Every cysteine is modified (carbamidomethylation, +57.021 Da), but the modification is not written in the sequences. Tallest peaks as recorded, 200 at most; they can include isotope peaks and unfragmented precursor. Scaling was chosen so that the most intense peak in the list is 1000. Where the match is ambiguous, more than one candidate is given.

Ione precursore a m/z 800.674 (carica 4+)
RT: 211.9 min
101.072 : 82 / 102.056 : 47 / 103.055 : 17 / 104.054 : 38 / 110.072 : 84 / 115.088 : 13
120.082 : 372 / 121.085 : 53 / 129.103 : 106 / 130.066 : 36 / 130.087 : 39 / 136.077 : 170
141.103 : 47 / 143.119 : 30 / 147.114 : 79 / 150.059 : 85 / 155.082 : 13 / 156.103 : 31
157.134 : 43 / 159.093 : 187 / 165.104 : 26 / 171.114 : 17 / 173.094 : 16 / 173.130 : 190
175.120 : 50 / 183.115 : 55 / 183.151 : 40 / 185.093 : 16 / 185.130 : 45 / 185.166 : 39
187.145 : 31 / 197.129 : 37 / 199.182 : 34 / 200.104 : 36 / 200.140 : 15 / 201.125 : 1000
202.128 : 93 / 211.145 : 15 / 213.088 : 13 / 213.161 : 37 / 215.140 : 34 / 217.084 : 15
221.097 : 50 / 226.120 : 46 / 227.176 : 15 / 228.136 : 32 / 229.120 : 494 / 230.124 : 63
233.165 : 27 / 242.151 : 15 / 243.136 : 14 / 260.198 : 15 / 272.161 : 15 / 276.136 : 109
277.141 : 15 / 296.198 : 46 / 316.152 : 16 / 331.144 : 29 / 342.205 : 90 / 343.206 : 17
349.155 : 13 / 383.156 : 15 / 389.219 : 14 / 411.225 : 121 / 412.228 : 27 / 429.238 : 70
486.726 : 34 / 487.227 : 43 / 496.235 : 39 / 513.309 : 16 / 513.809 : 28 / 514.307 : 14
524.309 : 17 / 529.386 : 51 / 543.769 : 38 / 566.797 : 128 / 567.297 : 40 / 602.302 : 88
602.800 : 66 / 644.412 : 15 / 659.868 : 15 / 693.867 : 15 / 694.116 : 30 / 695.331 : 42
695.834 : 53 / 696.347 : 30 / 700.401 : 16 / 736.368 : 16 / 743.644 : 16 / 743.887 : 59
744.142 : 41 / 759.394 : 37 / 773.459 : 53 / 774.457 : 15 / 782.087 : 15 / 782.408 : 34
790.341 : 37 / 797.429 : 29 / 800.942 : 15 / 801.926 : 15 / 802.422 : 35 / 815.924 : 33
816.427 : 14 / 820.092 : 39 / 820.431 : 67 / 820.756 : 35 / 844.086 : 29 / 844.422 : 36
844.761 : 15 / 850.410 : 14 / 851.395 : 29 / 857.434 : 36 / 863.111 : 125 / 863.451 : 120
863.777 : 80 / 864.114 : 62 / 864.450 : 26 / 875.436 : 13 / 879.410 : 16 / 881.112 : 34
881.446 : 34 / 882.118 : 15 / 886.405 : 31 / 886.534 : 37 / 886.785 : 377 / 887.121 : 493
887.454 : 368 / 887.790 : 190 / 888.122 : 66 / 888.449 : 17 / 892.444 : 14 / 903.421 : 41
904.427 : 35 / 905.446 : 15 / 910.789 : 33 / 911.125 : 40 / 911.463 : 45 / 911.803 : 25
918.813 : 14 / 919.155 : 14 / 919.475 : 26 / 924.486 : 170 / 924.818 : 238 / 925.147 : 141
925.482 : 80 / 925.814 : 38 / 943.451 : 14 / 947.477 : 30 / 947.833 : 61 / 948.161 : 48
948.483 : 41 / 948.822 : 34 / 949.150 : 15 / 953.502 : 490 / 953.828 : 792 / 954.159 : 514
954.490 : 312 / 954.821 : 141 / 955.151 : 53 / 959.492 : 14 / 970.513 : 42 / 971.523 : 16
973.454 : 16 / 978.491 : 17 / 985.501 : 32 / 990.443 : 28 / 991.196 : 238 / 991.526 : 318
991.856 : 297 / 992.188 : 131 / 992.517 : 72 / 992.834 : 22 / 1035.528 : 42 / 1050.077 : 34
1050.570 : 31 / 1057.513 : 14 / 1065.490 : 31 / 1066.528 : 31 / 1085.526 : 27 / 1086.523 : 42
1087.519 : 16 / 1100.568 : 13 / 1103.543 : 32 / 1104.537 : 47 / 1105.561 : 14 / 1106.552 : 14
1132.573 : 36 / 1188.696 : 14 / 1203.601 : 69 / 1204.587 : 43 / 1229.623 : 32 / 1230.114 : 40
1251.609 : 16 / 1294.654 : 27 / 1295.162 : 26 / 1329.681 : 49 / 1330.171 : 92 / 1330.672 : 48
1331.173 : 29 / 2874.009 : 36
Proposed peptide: DIISIAEDEDLRVHFEESSKLEDLLRK, confident
Elemental formula: C139H227N37O49; Share of listed intensity explained: 63%; Bond coverage: 15 of 26; From protein: X-ray repair cross-complementing protein 6 (XRCC6, P12956); Residues: 219-245; Protein's organism: Homo sapiens
Fragment assignments: y(1) 147.114, y(4) 529.386, y(5) 644.412, y(6) 773.459, y(7) 886.534, y(10) 1188.696, y(13)++ 797.429, y(17)++ 1050.077, y(17)+++ 700.401, y(20)++ 1229.623, y(20)+++ 820.092, y(21)+++ 863.111, y(22)++ 1329.681, y(22)+++ 886.785, y(23)+++ 924.486, y(24)+++ 953.502, y(25)+++ 991.196, y(25)++++ 743.644, b(2) 229.120, b(3) 342.205, b(4) 429.238, b(8) 857.434, y(1)-H2O 129.103, y(1)-NH3 130.087, y(3)-NH3++ 200.140, b(4)-H2O 411.225, b(5)-H2O 524.309, a(2) 201.125, int. IA-CO 157.134, int. IA 185.130, int. II-CO 199.182, int. LE-CO 215.140, int. ES 217.084, int. II 227.176, int. LE 243.136, int. SIA 272.161, immonium E 102.056, immonium H 110.072, immonium F 120.082, immonium F iso1 121.085, a(2) iso1 202.128, b(2) iso1 230.124, b(3) iso1 343.206, b(4)-H2O iso1 412.228, y(6) iso1 774.457, y(20)+++ iso1 820.431, y(21)+++ iso1 863.451, y(22)+++ iso1 887.121, y(22)+++ iso2 887.454, y(22)+++ iso3 887.790, y(23)+++ iso1 924.818, y(23)+++ iso2 925.147, y(23)+++ iso3 925.482, y(24)+++ iso1 953.828, y(24)+++ iso2 954.159, y(24)+++ iso3 954.490, y(25)+++ iso1 991.526, y(25)+++ iso2 991.856, y(25)+++ iso3 992.188, y(17)++ iso1 1050.570, y(20)++ iso1 1230.114

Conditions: This one is from Homo sapiens. The sample: material: cell line; clinical group: cervical cancer; strain: ME180. Digestion of the proteins employed trypsin. The technique used to fragment the peptides was HCD.